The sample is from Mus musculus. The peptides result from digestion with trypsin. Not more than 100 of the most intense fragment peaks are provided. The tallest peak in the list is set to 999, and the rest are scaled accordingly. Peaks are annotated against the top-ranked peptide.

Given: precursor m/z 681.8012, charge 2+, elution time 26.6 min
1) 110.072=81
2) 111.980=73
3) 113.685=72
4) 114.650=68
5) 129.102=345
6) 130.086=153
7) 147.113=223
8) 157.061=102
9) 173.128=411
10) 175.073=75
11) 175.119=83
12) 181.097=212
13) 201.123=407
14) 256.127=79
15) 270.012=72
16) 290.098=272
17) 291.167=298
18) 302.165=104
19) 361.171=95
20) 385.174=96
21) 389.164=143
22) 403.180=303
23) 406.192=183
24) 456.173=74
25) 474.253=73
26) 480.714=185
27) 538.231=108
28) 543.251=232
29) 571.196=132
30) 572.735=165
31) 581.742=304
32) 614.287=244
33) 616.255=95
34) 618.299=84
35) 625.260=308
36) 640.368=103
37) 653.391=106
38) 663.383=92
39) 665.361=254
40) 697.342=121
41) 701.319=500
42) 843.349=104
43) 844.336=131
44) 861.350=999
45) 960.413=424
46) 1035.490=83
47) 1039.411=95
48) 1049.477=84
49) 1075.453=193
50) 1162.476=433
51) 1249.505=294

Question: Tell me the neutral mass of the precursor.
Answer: The value is 1361.588 Da, the product of (m/z − 1.00728) and 2.

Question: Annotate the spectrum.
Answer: 110.072 = imm H, 129.102 = y1-H2O, 130.086 = y1-NH3, 147.113 = y1, 157.061 = int. SS-H2O, 173.128 = a2, 175.073 = int. SS, 201.123 = b2, 290.098 = int. SSD, 291.167 = y3, 385.174 = b4-H2O, 389.164 = y4-NH3, 403.180 = b4, 406.192 = y4, 480.714 = y9^2, 538.231 = y10^2, 543.251 = y5, 572.735 = y11-H2O^2, 581.742 = y11^2, 614.287 = y6, 616.255 = y12-H2O^2, 625.260 = y12^2, 701.319 = y7, 843.349 = y8-H2O, 861.350 = y8, 960.413 = y9, 1075.453 = y10, 1162.476 = y11, 1249.505 = y12

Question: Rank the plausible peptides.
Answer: LSSDVC(+57.02)SAHDGSK (99%)

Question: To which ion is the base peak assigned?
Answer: Peak at m/z 861.350, assigned y8: the last 8 residues (CSAHDGSK), charge 1+.

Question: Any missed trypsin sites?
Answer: No site was missed.